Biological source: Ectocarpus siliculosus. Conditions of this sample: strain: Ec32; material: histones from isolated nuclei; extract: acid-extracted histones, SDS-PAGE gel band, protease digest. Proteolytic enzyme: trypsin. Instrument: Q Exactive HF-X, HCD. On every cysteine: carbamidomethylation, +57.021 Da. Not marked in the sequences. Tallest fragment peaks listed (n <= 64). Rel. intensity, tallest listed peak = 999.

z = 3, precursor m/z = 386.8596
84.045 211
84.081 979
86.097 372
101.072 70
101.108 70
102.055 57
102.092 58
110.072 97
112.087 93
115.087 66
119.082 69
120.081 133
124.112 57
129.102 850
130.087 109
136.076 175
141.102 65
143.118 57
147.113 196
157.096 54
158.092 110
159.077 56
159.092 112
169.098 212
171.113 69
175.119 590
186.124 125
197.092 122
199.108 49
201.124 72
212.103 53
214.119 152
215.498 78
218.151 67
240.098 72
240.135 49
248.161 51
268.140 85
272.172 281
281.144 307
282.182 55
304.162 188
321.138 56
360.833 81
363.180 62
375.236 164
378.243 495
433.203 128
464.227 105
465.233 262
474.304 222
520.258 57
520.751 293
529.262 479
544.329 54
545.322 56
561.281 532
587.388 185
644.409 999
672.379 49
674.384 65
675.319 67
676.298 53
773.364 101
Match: TQRPGWEER (confident)
Modified residues: none
Chemical formula: C49H75N17O16
Calculated mass: 1157.5578 Da
Error: -0.7 ppm
Bond coverage: 7 of 8
Protein: Uncharacterized protein (Esi_0006_0120, D8LQH9)
Organism: Ectocarpus siliculosus
Neutral mass: 1157.557 Da
Order not fixed by the main ion series: G5-W6
Fragment matches:
84.045 211 imm. E-H2O
84.081 979 none
86.097 372 none
101.072 70 imm. Q
101.108 70 none
102.055 57 imm. E
102.092 58 none
110.072 97 none
112.087 93 imm. R-NH3
115.087 66 none
119.082 69 none
120.081 133 none
124.112 57 none
129.102 850 none
130.087 109 none
136.076 175 none
141.102 65 none
143.118 57 none
147.113 196 none
157.096 54 none
158.092 110 y1-NH3
159.077 56 none
159.092 112 imm. W
169.098 212 none
171.113 69 none
175.119 590 y1
186.124 125 none
197.092 122 none
199.108 49 none
201.124 72 none
212.103 53 b2-H2O
214.119 152 none
215.498 78 none
218.151 67 none
240.098 72 none
240.135 49 none
248.161 51 none
268.140 85 none
272.172 281 none
281.144 307 none
282.182 55 none
304.162 188 y2
321.138 56 none
360.833 81 none
363.180 62 none
375.236 164 none
378.243 495 none
433.203 128 y3
464.227 105 none
465.233 262 y7²⁺
474.304 222 none
520.258 57 y8-H2O²⁺
520.751 293 y8-NH3²⁺
529.262 479 y8²⁺
544.329 54 none
545.322 56 none
561.281 532 none
587.388 185 none
644.409 999 none
672.379 49 none
674.384 65 none
675.319 67 none
676.298 53 y5
773.364 101 y6
Likely also present: KGLVTVR (2+, m/z 386.76): 186.12 b2, 375.24 y3, 474.30 y4, 587.39 y5, 644.41 y6